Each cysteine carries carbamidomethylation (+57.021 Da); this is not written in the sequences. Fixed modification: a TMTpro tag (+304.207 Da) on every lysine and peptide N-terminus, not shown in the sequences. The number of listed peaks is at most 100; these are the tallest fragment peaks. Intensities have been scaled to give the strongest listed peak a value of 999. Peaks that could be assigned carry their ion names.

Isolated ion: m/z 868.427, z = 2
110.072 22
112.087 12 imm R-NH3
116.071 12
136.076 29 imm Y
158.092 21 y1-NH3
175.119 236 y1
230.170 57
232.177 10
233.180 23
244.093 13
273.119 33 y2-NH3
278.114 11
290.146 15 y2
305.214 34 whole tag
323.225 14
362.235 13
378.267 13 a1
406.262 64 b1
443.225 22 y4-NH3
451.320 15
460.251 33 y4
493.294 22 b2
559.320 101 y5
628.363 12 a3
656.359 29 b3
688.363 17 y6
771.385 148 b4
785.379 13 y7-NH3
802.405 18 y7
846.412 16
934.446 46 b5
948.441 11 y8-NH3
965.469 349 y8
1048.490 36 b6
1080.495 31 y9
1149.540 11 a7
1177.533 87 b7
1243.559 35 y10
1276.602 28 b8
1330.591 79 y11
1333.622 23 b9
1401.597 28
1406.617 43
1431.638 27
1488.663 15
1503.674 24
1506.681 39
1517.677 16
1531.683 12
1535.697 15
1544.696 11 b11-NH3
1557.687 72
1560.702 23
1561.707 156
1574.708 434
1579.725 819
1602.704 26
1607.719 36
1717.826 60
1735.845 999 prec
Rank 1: TSYDYNEVGLDR
Confidence: very high
Formula: C69[13C]7H115N17[15N]2O27
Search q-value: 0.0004
From protein: A-kinase anchor protein 8 isoform X1 (AKAP8, A0A9F2QZ51)
Species: Python bivittatus
Residues the ladder does not order: none

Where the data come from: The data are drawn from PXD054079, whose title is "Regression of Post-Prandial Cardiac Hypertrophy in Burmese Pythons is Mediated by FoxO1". Sample origin: Python bivittatus. Experimental condition: material: heart ventricle tissue; mixed: pooled feeding timepoints (TMT multiplex). Protein cleavage by trypsin. Recorded on Q Exactive HF-X. Charge deconvolution was applied to those fragments whose charge was readable.